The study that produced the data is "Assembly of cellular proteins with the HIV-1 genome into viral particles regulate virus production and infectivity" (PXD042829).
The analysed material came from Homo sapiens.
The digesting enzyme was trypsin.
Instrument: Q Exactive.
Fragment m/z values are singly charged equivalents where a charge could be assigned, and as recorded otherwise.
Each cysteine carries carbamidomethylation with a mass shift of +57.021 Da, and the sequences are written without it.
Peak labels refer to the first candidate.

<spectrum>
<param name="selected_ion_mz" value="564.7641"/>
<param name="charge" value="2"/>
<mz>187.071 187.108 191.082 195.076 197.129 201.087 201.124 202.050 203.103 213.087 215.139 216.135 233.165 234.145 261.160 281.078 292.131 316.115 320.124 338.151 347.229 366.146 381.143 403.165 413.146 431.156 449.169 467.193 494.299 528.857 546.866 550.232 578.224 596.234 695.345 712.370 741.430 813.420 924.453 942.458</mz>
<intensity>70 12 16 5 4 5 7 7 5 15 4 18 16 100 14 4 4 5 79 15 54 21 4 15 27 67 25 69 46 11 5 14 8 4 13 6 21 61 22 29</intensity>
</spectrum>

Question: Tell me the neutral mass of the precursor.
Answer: The expression (m/z − 1.00728) × 2 evaluates to 1127.514 Da.

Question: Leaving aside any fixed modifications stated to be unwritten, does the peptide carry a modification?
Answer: Yes, it carries oxidation on M3.

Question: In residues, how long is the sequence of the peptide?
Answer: 10 residues long.

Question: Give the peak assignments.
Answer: 187.108: b2 | 216.135: y2-H2O | 234.145: y2 | 347.229: y3 | 431.156: b4-H2O | 449.169: b4

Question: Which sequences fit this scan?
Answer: SVM[Oxidation]DEFGISK 95%

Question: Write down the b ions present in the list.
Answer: b2 and b4.

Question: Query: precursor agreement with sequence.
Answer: Theory gives m/z 564.7657; the error is then -2.9 ppm.